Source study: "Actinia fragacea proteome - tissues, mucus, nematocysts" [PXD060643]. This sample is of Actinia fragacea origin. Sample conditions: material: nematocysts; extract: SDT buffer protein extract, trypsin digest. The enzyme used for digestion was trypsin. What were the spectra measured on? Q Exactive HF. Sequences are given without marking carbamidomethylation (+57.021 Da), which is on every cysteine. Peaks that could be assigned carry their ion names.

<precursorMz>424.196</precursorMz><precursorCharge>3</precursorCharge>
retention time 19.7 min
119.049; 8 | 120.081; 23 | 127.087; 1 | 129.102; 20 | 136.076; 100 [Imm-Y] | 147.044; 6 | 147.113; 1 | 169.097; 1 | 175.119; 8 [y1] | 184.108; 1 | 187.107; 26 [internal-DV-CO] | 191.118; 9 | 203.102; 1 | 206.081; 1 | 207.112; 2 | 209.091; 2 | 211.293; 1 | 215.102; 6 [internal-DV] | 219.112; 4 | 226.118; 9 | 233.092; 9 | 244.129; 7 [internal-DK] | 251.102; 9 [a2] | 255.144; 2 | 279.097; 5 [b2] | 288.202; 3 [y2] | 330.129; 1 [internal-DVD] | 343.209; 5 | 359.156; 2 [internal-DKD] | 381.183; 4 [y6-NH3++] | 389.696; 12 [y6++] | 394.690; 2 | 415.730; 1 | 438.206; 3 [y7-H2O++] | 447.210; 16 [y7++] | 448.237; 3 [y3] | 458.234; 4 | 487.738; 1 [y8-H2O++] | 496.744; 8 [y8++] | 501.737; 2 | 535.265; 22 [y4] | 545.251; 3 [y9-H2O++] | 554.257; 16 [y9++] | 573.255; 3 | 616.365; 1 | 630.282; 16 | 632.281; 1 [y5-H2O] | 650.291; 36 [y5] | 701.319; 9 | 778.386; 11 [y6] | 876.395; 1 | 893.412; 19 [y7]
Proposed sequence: YDVDKDSCIR, probability 0.99
Modified residues: only the fixed ones; Intensity explained: 69%; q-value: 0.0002; Protein match: Voltage-dependent anion-selective channel protein 2-like (LOC116298539, A0A6P8ICS7); Position in protein: 226-235; Measured neutral mass: 1269.566 Da; Residues the ladder does not order: none